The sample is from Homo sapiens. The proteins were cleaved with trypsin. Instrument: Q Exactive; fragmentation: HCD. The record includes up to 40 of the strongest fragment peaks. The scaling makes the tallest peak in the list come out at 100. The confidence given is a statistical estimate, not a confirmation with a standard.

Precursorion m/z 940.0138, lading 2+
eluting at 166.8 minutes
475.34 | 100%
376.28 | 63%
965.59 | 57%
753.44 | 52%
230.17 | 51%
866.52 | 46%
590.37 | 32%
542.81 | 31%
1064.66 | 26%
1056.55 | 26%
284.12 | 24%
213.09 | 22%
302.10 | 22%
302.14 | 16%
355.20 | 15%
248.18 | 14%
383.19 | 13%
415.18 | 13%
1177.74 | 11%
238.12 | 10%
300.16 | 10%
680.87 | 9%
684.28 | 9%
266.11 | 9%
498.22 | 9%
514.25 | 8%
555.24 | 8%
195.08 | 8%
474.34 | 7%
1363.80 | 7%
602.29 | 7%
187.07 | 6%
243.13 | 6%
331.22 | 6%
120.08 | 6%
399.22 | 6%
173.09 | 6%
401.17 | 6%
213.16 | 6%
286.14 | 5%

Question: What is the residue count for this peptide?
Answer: Peptide length = 15 residues.

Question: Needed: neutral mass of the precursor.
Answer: Multiplying (m/z − 1.00728) by 2 gives a neutral mass of 1878.013 Da.

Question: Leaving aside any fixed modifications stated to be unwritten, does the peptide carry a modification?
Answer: Yes, it carries a TMT 6/10/11-plex tag on K15.

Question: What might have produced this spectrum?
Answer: ETAVDGELVVLYDVK(tmt) (99%)

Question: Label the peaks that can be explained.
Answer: y2 (475.34) | y1 (376.28) | y6 (965.59) | y4 (753.44) | tag ion (230.17) | y5 (866.52) | y3 (590.37) | y7 (1064.66) | b3-H2O (284.12) | b2-H2O (213.09) | int DGE (302.10) | b3 (302.14) | b4-H2O (383.19) | int DGEL (415.18) | y8 (1177.74) | int GEL (300.16) | b7-H2O (684.28) | b5-H2O (498.22) | b6-H2O (555.24) | y10 (1363.80) | int GE (187.07) | int EL (243.13) | int GELV (399.22) | int TA (173.09) | int VDGE (401.17) | int LV (213.16) | int AVD (286.14)

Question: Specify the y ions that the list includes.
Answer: y1, y2, y3, y4, y5, y6, y7, y8 and y10.

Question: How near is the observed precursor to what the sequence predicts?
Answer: Calculated m/z 940.0167 implies an error of -3.1 ppm.

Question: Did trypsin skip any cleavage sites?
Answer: No, none.

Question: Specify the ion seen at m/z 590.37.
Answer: It is y3 at m/z 590.37: the last 3 residues (DVK), charge 1+.